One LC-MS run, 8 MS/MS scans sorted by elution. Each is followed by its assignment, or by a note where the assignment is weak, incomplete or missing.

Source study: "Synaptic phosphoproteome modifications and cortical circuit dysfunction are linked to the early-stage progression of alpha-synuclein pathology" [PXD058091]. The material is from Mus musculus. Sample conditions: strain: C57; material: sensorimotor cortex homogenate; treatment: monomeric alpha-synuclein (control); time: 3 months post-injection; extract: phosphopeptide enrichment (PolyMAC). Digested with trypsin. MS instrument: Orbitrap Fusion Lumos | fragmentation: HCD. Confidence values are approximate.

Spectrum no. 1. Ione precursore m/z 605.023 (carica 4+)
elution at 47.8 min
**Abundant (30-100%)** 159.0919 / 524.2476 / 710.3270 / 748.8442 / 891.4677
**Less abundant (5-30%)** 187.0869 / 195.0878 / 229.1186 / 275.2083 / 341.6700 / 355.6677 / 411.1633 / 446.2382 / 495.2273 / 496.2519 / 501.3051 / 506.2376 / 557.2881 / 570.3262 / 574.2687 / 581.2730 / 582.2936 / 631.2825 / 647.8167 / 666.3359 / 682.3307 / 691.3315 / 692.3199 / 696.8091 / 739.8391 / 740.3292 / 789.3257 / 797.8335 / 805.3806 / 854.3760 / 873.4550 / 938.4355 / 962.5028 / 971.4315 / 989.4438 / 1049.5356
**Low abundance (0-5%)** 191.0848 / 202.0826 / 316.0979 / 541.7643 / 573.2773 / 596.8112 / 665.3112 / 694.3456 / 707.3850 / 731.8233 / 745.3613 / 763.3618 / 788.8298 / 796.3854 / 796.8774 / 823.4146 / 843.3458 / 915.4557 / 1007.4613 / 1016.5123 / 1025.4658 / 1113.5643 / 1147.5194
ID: HGTDLWIDSMNSAPSHS[Phospho]PEKK (confidence 98%)
Formula: C100H154N29O37PS
Explained intensity: 82%
Protein: ADP-ribosylation factor GTPase-activating protein 2 (Arfgap2, Q99K28)
Taxon: Mus musculus
Measured neutral mass: 2416.063 Da
Marked peaks:
159.0919 Imm-W
195.0878 b2
202.0826 NS internal
229.1186 DL internal
275.2083 y2
355.6677 b6²⁺
411.1633 b4
446.2382 y8-H3PO4²⁺
495.2273 y8²⁺
496.2519 a5
501.3051 y4
506.2376 b5-H2O
524.2476 b5
570.3262 y5-H3PO4
574.2687 y10²⁺
582.2936 y11-H3PO4²⁺
631.2825 y11²⁺
647.8167 y12-H3PO4²⁺
682.3307 a6
691.3315 y13-H3PO4²⁺
692.3199 b6-H2O
696.8091 y12²⁺
707.3850 y6-H3PO4
710.3270 b6
748.8442 y14-H3PO4²⁺
788.8298 y14-H2O²⁺
789.3257 y14-NH3²⁺
797.8335 y14²⁺
805.3806 y15-H3PO4²⁺
823.4146 b7
854.3760 y15²⁺
891.4677 y8-H3PO4
938.4355 b8
962.5028 y9-H3PO4
971.4315 y8-H2O
989.4438 y8
1007.4613 b9-H2O
1025.4658 b9
1049.5356 y10-H3PO4
1147.5194 y10

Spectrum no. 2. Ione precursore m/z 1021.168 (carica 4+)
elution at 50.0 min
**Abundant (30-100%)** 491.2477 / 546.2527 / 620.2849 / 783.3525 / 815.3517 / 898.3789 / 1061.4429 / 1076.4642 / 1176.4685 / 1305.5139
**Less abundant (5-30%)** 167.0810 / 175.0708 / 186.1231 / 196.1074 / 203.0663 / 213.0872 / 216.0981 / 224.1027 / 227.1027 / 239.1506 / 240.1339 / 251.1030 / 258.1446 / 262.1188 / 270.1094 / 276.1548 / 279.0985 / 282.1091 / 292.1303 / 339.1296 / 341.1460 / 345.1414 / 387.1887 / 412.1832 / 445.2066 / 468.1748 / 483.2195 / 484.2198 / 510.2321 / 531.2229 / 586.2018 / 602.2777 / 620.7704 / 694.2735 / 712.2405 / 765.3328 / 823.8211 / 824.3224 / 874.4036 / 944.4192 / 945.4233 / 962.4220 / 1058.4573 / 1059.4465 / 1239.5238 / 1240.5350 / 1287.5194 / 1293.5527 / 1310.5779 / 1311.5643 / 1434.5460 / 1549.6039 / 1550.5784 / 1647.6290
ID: DSGGKTPGDFNYAYQKPENAAGS[Phospho]PDEEDYDYESQEK (confidence 98%)
Formula: C171H242N43O72P
Explained intensity: 80%
Protein: Microtubule-associated protein 1B (Map1b, P14873)
Taxon: Mus musculus
Measured neutral mass: 4080.643 Da
Marked peaks:
175.0708 a2
186.1231 GK internal
203.0663 b2
213.0872 PD internal
216.0981 SQ internal
227.1027 PE internal
251.1030 DY-CO internal
258.1446 y2-H2O
262.1188 FN internal
270.1094 PGD internal
276.1548 y2
279.0985 DY internal
292.1303 YQ internal
341.1460 PEN internal
345.1414 ESQ internal
387.1887 y3-NH3
412.1832 PENA internal
445.2066 b5
483.2195 PENAA internal
491.2477 y4
531.2229 y8²⁺
546.2527 b6
586.2018 PDEED internal
602.2777 y5-H2O
620.2849 y5
765.3328 y6-H2O
783.3525 y6
815.3517 b9
823.8211 y13²⁺
824.3224 y13²⁺ M+1
898.3789 y7
944.4192 b10-H2O
945.4233 b10-H2O M+1
962.4220 b10
1058.4573 b11-H2O
1059.4465 b11-NH3
1061.4429 y8
1076.4642 b11
1176.4685 y9
1239.5238 b12
1240.5350 b12 M+1
1293.5527 b13-NH3
1305.5139 y10
1310.5779 b13
1434.5460 y11

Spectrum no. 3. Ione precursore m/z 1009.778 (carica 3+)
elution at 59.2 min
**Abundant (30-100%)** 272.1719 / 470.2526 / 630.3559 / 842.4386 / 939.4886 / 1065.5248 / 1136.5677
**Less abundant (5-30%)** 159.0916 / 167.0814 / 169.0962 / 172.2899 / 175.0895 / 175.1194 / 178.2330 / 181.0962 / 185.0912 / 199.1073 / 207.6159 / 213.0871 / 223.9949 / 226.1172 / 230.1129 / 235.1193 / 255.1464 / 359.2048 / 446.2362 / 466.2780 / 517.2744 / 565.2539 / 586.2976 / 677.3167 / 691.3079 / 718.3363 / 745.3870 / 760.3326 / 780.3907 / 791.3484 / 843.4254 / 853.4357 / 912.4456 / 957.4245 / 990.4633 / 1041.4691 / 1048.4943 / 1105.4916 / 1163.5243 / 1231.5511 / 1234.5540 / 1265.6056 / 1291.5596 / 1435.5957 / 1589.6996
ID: GSWPHPTGLDGGSGETQEAGS[Phospho]PPDLASSPR (confidence 99%)
Formula: C124H188N37O50P
Explained intensity: 71%
Protein: Transmembrane protein 200C (Tmem200c, J3QK46)
Taxon: Mus musculus
Measured neutral mass: 3026.312 Da
Marked peaks:
159.0916 Imm-W
167.0814 SP-H2O internal
175.1194 y1
181.0962 PT-H2O internal
185.0912 SP internal
199.1073 PT internal
213.0871 PD internal
230.1129 TQ internal
235.1193 PH internal
255.1464 y2-NH3
272.1719 y2
359.2048 y3
446.2362 y4
470.2526 y9²⁺
517.2744 y5
565.2539 b5
630.3559 y6
745.3870 y7
842.4386 y8
939.4886 y9
1048.4943 b10
1065.5248 y11-H3PO4
1105.4916 b11
1136.5677 y12-H3PO4
1163.5243 y11
1231.5511 b13-H2O
1234.5540 y12
1265.6056 y13-H3PO4
1291.5596 b26²⁺

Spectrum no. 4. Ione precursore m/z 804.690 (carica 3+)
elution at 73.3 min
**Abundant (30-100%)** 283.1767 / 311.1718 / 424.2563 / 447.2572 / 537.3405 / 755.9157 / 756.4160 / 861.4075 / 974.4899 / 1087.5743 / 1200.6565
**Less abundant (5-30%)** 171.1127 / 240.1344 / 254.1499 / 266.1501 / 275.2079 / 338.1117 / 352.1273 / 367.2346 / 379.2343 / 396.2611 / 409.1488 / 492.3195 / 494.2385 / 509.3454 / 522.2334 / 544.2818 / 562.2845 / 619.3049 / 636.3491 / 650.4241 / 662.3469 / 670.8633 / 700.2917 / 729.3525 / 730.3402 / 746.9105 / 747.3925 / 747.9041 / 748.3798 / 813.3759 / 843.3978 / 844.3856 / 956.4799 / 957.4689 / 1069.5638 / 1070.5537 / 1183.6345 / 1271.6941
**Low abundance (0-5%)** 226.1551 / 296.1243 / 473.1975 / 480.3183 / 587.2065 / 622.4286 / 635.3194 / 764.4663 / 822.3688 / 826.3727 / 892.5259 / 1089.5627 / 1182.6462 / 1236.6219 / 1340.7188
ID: APVS[Phospho]VAC[Carbamidomethyl]GGESPLDGIC[Carbamidomethyl]LSEADK (confidence 30%); or APVSVAC[Carbamidomethyl]GGES[Phospho]PLDGIC[Carbamidomethyl]LSEADK (confidence 25%); or C[Carbamidomethyl]PY[Phospho]C[Carbamidomethyl]PDRFHYGIGLANHVR (confidence 10%)
Measured neutral mass: 2411.048 Da
Marked peaks under the best match:
662.3469 y6
822.3688 y7

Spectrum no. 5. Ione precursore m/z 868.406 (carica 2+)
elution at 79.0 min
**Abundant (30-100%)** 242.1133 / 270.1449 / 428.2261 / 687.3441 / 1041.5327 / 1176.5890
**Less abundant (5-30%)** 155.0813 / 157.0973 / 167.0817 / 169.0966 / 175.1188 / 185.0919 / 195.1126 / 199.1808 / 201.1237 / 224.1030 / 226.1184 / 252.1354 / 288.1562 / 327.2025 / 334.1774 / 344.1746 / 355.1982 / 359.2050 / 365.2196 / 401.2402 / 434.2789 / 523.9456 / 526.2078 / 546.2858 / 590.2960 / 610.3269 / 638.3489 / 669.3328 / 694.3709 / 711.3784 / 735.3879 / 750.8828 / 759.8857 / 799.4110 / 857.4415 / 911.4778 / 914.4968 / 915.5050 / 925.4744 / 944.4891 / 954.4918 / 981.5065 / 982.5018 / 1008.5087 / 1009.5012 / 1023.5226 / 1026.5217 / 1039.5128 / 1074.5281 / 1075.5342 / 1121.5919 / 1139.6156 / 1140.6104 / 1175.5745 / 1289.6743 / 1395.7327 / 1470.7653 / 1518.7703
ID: SSLLLDT[Phospho]VTSIPSS[Phospho]R (confidence 40%); or SSLLLDT[Phospho]VTSIPS[Phospho]SR (confidence 35%)
These differ only in where the modification sits.
Measured neutral mass: 1734.797 Da
Marked peaks under the best match:
175.1188 y1
270.1449 b3-H2O
288.1562 b3
401.2402 b4
428.2261 y4-H3PO4
526.2078 y4

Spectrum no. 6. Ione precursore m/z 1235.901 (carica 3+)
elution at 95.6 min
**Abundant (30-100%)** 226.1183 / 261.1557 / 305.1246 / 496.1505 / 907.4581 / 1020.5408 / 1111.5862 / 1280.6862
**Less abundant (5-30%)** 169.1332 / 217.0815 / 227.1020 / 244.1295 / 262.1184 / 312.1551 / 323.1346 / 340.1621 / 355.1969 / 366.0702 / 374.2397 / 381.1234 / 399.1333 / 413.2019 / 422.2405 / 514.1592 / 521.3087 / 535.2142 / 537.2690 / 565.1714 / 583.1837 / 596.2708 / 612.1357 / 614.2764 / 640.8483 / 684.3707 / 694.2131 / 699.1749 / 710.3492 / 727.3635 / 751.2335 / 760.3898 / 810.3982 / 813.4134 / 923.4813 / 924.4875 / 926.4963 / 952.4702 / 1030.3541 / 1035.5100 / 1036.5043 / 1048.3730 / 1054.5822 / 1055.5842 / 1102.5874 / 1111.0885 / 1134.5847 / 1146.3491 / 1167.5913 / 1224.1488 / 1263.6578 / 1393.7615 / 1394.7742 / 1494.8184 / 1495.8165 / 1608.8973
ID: [Gln->pyro-Glu]-QSS[Phospho]MDSEGNFNPQPVDTSNITIPEKLEYFINK (confidence 50%); or [Gln->pyro-Glu]-QS[Phospho]SMDSEGNFNPQPVDTSNITIPEKLEYFINK (confidence 50%)
These differ only in where the modification sits.
Protein: Ryanodine receptor 2 (Ryr2, E9Q401)
Taxon: Mus musculus
Measured neutral mass: 3704.681 Da
Marked peaks under the best match:
244.1295 y2-NH3
261.1557 y2
312.1551 PVD internal
340.1621 NPQ internal
355.1969 PEK internal
366.0702 b3
374.2397 y3
399.1333 b4-H3PO4
413.2019 PVDT internal
422.2405 PQPV internal
514.1592 b5-H3PO4
521.3087 y4
537.2690 PQPVD internal
612.1357 b5
614.2764 PVDTSN internal
640.8483 y10²⁺
684.3707 y5
699.1749 b6
760.3898 PEKLEY internal
813.4134 y6
926.4963 y7
1048.3730 b10-H3PO4
1054.5822 y8
1055.5842 y8 M+1
1111.0885 y19²⁺
1111.5862 y19²⁺ M+1
1146.3491 b10
1263.6578 y10-NH3
1280.6862 y10
1393.7615 y11
1394.7742 y11 M+1
1494.8184 y12
1495.8165 y12 M+1

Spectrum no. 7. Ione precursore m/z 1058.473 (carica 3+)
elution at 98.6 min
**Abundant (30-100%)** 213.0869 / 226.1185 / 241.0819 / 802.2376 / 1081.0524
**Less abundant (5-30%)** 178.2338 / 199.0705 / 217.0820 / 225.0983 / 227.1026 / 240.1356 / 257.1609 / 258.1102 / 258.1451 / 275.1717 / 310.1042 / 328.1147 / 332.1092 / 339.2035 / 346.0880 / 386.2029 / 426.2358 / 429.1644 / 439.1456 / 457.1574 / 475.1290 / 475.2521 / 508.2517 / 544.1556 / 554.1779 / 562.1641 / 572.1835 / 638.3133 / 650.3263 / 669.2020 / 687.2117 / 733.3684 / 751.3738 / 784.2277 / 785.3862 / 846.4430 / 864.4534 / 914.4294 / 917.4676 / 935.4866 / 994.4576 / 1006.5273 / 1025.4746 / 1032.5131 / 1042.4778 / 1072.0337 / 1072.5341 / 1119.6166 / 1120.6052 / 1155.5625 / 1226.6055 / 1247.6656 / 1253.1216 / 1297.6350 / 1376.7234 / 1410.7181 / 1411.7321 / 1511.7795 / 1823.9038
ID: [Acetyl]-S[Phospho]ESEDDDIPQLSSHTLAALQEFYAEQK (confidence 65%); or [Acetyl]-SES[Phospho]EDDDIPQLSSHTLAALQEFYAEQK (confidence 30%)
These differ only in where the modification sits.
Protein: EEF1A lysine methyltransferase 1 (Eef1akmt1, Q9CY45)
Taxon: Mus musculus
Measured neutral mass: 3172.397 Da
Marked peaks under the best match:
199.0705 ES-H2O internal
217.0820 ES internal
225.0983 SH internal
226.1185 PQ internal
241.0819 b2-H3PO4
257.1609 y2-H2O
258.1102 QE internal
258.1451 y2-NH3
275.1717 y2
328.1147 b3-H3PO4
332.1092 SED internal
339.2035 IPQ internal
346.0880 DDD internal
386.2029 y3-H2O
426.2358 PQLS internal
457.1574 b4-H3PO4
475.1290 EDDD internal
475.2521 y4
572.1835 b5-H3PO4
638.3133 y5
650.3263 PQLSSH internal
687.2117 b6-H3PO4
785.3862 y6
802.2376 b7-H3PO4
914.4294 y7
1025.4746 y8-NH3
1032.5131 y18²⁺
1042.4778 y8
1072.0337 y19-H2O²⁺
1072.5341 y19-NH3²⁺
1081.0524 y19²⁺
1155.5625 y9
1226.6055 y10
1297.6350 y11
1410.7181 y12
1411.7321 y12 M+1
1511.7795 y13

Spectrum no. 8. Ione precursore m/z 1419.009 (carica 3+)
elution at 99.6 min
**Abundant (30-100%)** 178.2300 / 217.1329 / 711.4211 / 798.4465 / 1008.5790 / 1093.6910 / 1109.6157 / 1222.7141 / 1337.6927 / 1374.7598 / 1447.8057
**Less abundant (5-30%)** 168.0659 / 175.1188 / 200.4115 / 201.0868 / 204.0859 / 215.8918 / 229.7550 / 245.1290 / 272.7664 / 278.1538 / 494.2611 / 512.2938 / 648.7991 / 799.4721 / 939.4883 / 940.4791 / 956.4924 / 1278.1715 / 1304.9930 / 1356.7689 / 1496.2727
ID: FPPGLEVAEQS[Phospho]SGELGPGNEPAAHS[Phospho]LWDLTPLSPAPLASR (confidence 30%); or FPPGLEVAEQSS[Phospho]GELGPGNEPAAHS[Phospho]LWDLTPLSPAPLASR (confidence 25%); or FPPGLEVAEQS[Phospho]S[Phospho]GELGPGNEPAAHSLWDLTPLSPAPLASR (confidence 5%)
These differ only in where the modification sits.
Measured neutral mass: 4254.005 Da
Marked peaks under the best match:
175.1188 y1
201.0868 AE internal
217.1329 a2
245.1290 b2
494.2611 PPGLE internal
512.2938 b5
711.4211 y7
798.4465 y8
940.4791 b9
1008.5790 y10
1109.6157 y11
1222.7141 y12